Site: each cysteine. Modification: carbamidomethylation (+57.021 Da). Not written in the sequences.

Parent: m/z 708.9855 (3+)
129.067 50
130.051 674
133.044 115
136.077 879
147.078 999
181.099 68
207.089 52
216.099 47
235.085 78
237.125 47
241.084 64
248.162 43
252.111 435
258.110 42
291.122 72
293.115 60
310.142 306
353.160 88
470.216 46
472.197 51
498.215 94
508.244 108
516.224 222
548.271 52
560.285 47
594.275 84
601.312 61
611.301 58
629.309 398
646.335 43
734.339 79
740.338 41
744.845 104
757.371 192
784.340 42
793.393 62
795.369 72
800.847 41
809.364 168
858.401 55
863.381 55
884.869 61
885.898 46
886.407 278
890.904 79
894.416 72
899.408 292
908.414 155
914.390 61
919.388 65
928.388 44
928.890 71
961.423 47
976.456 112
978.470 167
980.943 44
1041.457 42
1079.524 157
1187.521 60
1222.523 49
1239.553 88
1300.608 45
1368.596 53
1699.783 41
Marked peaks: 147.078 [y1] | 136.077 [imm Y] | 130.051 [y1-NH3] | 252.111 [b2] | 629.309 [b5] | 310.142 [y2] | 899.408 [b15-H2O^2] | 886.407 [b7] | 516.224 [b4] | 757.371 [b6] | 809.364 [b13^2] | 978.470 [y8] | 1079.524 [y9] | 908.414 [b15^2] | 133.044 [imm C(cam)] | 508.244 [y4] | 744.845 [b12^2] | 498.215 [b4-H2O] | 1239.553 [y10] | 353.160 [b3] | 235.085 [b2-NH3] | 793.393 [y6] | 601.312 [a5] | 293.115 [y2-NH3] | 611.301 [b5-H2O] | 1368.596 [y11] | 129.067 [y1-H2O] | 1222.523 [y10-NH3] | 216.099 [int. NT] | 980.943 [b16-H2O^2] | 258.110 [int. QE] | 800.847 [b13-NH3^2] | 740.338 [b6-NH3]
ID: HNTYLQECTGQREPTYQ
Confidence in the match: very strong, 99%
Elemental formula: C89H133N27O32S
Calculated mass: 2123.9331 Da
Share of listed intensity explained: 78%
Bonds covered: 13 of 16
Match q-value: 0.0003
Neutral mass: 2123.935 Da
Cleavage: one end was not made by the enzyme
Order not fixed by the main ion series: H1-N2, G10-Q11, P14-T15

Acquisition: Proteins were subjected to digestion with trypsin. MS instrument: Orbitrap Exploris 480 | fragmentation: HCD.